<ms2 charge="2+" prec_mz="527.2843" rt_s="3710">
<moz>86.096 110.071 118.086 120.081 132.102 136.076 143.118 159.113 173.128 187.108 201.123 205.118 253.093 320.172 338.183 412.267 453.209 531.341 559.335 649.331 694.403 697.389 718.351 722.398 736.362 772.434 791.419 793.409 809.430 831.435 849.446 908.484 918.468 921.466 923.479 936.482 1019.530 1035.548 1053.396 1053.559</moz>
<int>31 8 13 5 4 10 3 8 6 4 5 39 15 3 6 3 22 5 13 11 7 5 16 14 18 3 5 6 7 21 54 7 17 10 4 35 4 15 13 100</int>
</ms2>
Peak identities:
- 118.086: y1
- 205.118: y2
- 201.123: b2
- 338.183: b3
- 453.209: b4
- 649.331: b6
- 736.362: b7
- 849.446: b8
- 936.482: b9
- 187.108: y2-H2O
- 320.172: b3-H2O
- 718.351: b7-H2O
- 831.435: b8-H2O
- 918.468: b9-H2O
- 173.128: a2
- 908.484: a9
- 1053.559: precursor
- 253.093: int HD
- 86.096: imm. L/I
- 110.071: imm. H
Top candidate: SLHDPVSISV
Match confidence: 0.99
Alternatives: none
Mods: none; Calculated mass: 1052.5502 Da; Precursor mass error: +3.6 ppm; Share of listed intensity explained: 75%; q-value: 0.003; Taxon: Homo sapiens

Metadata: Sample: Homo sapiens. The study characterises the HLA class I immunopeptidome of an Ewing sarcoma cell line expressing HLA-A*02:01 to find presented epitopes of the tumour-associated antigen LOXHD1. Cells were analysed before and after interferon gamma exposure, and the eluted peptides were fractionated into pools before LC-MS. The sample: run type: fraction series; strain: SK-N-MC expressing HLA-A*02:01; material: cells; health: Ewing sarcoma; treatment: untreated; extract: HLA class I peptides (bb7.2 immunoprecipitation); fraction: 1. The experiment did not involve protease digestion of the sample. These spectra were measured on Orbitrap Fusion.